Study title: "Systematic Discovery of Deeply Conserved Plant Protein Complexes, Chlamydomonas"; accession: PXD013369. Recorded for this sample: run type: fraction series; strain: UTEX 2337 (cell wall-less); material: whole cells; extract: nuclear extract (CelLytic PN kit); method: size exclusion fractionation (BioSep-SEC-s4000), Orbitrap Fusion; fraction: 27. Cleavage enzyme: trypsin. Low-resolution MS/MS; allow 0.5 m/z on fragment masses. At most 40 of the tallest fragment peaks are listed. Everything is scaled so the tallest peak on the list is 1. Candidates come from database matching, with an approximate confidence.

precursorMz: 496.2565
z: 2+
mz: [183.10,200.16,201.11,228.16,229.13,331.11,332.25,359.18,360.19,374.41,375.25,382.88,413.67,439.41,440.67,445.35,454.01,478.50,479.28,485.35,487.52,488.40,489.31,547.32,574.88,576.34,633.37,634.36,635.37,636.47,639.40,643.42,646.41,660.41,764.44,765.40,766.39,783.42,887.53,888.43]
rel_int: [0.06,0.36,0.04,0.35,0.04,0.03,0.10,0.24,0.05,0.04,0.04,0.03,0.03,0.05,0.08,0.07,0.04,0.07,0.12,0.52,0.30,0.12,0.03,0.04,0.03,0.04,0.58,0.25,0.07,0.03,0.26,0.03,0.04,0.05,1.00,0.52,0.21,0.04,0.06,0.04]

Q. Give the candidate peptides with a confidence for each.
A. {"NLMGMLGAGK": "very strong, 99%"}

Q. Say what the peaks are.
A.
764.44 y8+
633.37 y7+
765.40 y8+ isotope
200.16 a2+
228.16 b2+
487.52 p-H2O++
634.36 y7+ isotope
359.18 b3+
332.25 y4+
445.35 y5+
439.41 y9++
660.41 b6+
360.19 b3+ isotope
576.34 y6+
547.32 b5+
382.88 y8++
643.42 b6-NH3+

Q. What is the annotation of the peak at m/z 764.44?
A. At m/z 764.44 the ion is y8+, which denotes the last 8 residues (MGMLGAGK), charge 1+.

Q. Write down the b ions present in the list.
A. b2, b3, b5 and b6.

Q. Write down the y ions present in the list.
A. y4, y5, y6, y7, y8 and y9.

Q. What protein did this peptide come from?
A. GBF-interacting protein 1 N-terminal domain-containing protein (CHLRE_09g397549v5, A0A2K3DEQ6), residues 306 to 315.